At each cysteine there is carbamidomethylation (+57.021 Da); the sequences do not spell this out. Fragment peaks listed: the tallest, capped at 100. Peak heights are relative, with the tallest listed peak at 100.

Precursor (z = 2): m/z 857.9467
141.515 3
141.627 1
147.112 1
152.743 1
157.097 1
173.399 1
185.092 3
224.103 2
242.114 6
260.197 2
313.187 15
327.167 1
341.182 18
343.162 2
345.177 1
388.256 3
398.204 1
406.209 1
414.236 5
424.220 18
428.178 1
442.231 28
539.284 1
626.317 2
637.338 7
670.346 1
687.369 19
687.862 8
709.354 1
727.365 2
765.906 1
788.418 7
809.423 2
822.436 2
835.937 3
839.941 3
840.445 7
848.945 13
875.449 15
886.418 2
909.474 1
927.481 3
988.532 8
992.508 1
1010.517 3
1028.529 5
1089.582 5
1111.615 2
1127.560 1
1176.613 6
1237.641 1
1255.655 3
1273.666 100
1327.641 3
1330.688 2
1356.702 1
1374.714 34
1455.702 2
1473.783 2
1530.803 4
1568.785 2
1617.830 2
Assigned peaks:
147.112,y1
260.197,y2
388.256,y3
687.369,y6
788.418,y7
875.449,y8
988.532,y9
1089.582,y10
1176.613,y11
1273.666,y12
637.338,y12 2+
1374.714,y13
687.862,y13 2+
1473.783,y14
1530.803,y15
765.906,y15 2+
1617.830,y16
809.423,y16 2+
185.092,b2
242.114,b3
341.182,b4
442.231,b5
539.284,b6
626.317,b7
727.365,b8
840.445,b9
927.481,b10
1028.529,b11
1327.641,b14
1455.702,b15
1568.785,b16
670.346,y6-NH3
1255.655,y12-H2O
1356.702,y13-H2O
224.103,b3-H2O
424.220,b5-H2O
709.354,b8-H2O
822.436,b9-H2O
909.474,b10-H2O
1010.517,b11-H2O
157.097,a2
313.187,a4
414.236,a5
848.945,parent-H2O 2+
345.177,int. SGVT
428.178,int. PSDQ
Sequence: PSGVTPSTLSTPSDQLK (very strong)
Monoisotopic mass: 1713.8785 Da; Organism: Ferrimicrobium acidiphilum; Specificity: one end was not made by the enzyme; Order taken from the database: P12-D14

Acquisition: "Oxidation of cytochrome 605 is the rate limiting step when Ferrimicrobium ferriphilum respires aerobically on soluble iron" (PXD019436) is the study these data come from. The sample derives from Ferrimicrobium acidiphilum DSM 19497. Sample details: run type: fraction series; strain: DSM 19497; material: cells; fraction: basic reverse phase fraction 07. Digestion: trypsin. Acquired on Orbitrap Fusion with HCD.